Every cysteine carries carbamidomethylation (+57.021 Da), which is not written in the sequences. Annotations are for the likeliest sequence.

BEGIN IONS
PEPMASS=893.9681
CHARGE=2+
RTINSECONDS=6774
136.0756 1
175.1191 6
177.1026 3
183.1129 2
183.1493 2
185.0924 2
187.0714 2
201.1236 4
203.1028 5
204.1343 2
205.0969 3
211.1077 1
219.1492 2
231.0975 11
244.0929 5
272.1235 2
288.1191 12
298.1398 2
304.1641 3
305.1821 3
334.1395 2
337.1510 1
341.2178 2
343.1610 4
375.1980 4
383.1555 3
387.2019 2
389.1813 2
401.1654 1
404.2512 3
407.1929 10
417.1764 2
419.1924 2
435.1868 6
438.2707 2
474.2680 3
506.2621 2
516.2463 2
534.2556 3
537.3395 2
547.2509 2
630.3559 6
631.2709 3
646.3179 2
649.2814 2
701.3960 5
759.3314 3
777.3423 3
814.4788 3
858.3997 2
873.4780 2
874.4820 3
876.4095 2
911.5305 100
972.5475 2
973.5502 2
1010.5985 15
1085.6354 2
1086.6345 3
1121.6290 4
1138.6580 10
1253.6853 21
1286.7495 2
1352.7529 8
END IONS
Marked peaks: y(9) = 911.5305 | y(12) = 1253.6853 | y(10) = 1010.5985 | b(3) = 288.1191 | b(2) = 231.0975 | y(11) = 1138.6580 | a(4) = 407.1929 | y(13) = 1352.7529 | y(6) = 630.3559 | y(1) = 175.1191 | b(4) = 435.1868 | a(2) = 203.1028 | y(7) = 701.3960 | int. DQ = 244.0929 | y(11)-NH3 = 1121.6290 | int. VDQ = 343.1610 | y(3) = 375.1980 | b(7)-H2O = 759.3314 | y(8) = 814.4788 | y(4) = 474.2680 | b(7) = 777.3423 | b(5) = 534.2556 | int. GF-CO = 177.1026 | int. GF = 205.0969 | b(6)-H2O = 631.2709 | y(2) = 304.1641 | b(5)-H2O = 516.2463 | int. GFVD = 419.1924 | b(4)-H2O = 417.1764 | int. QVPL = 438.2707 | int. EGF = 334.1395 | b(6) = 649.2814 | b(8)-H2O = 858.3997 | a(5) = 506.2621 | int. EG = 187.0714 | int. LAGV = 341.2178 | b(8) = 876.4095 | int. PLAGVV = 537.3395
Peptide call: TEGFVDQVPLAGVVAER
Confidence: 99%
Other candidates: none
Mods: none
Formula: C79H127N21O26
Monoisotopic mass: 1785.9261 Da
Precursor error: -2.5 ppm
Matched intensity: 84%
Protein: Acyl-coenzyme A thioesterase 4 (LOC127353894, A0A8C4ESF6)
Order not shown by the fragments: T1-E2, G12-V13
Probable co-eluting peptide: EVGDVSILVNNAGIVTGK, 2+, precursor 892.99. Ions: y(2) = 204.1343 | y(3) = 305.1821 | b(4) = 401.1654 | y(4) = 404.2512 | y(9) = 873.4780 | y(10) = 972.5475 | y(11) = 1085.6354

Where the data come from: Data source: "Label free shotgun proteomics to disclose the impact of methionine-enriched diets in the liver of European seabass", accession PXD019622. Taxonomy: Dicentrarchus labrax. Digestion protease: trypsin. Acquisition instrument: Q Exactive.